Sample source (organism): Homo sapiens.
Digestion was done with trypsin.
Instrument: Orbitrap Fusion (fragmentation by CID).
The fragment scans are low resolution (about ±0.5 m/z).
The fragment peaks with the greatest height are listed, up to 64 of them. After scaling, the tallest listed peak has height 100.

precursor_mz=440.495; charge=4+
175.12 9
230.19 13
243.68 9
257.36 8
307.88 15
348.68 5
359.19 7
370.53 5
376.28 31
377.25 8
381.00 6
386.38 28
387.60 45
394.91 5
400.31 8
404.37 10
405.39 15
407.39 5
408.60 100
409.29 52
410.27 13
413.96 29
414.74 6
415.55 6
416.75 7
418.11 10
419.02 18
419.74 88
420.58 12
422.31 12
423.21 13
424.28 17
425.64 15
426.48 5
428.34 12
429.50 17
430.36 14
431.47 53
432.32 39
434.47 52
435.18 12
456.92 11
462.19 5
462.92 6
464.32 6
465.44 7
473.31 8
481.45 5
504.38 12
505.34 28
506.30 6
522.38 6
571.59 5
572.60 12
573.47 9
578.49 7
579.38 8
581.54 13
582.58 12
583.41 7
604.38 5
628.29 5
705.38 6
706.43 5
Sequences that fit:
#1 (tmt)-TRYTC(cam)PFVEK(tmt) (90%)
Monoisotopic mass: 1757.9540 Da
Share of listed intensity explained: 8%
Bonds covered: 3 of 9
Measured neutral mass: 1757.951 Da
Order taken from the database: T1-F7
Matched peaks: y1 376.28 | y1 isotope 377.25 | y2 505.34 | y2 isotope 506.30 | b7^2+ 578.49 | y3 604.38